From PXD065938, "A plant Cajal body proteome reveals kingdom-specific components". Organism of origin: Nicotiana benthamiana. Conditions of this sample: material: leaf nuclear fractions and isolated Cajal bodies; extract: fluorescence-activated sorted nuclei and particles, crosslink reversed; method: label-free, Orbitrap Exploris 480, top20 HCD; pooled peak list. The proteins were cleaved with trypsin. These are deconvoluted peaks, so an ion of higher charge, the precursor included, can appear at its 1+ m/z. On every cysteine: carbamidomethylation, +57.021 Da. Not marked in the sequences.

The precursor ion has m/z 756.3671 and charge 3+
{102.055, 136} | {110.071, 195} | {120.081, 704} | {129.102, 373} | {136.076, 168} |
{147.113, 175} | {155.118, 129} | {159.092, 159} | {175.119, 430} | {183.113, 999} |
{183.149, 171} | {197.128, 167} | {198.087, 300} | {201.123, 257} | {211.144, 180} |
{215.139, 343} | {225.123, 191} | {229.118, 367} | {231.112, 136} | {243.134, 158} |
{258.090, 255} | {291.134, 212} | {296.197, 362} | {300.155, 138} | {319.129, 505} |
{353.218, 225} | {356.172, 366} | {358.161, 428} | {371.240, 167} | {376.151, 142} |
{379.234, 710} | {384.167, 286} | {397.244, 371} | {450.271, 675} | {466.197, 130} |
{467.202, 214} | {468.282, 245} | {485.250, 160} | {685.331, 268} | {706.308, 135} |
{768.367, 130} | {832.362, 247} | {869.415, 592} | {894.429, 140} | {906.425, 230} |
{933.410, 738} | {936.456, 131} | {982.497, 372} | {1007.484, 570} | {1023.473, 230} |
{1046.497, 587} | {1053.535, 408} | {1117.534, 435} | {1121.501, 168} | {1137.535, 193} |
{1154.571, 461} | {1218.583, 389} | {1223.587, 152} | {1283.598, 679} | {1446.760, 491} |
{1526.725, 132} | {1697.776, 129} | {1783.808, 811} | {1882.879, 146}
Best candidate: IDELVEDAVEFADESPHPVR
Match confidence: 0.90
Alternatives: n/a
Chemical formula: C99H151N25O36
Error: +1.8 ppm
Cleavages seen: 8 of 19
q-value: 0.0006
Identified fragments:
Imm-E: 102.055
Imm-H: 110.071
Imm-F: 120.081
y1: 175.119
a2: 201.123
b2: 229.118
AVE internal: 300.155
b3: 358.161
y3: 371.240
y8: 936.456
y9: 1007.484
y10-NH3: 1137.535
y11: 1283.598
y15: 1697.776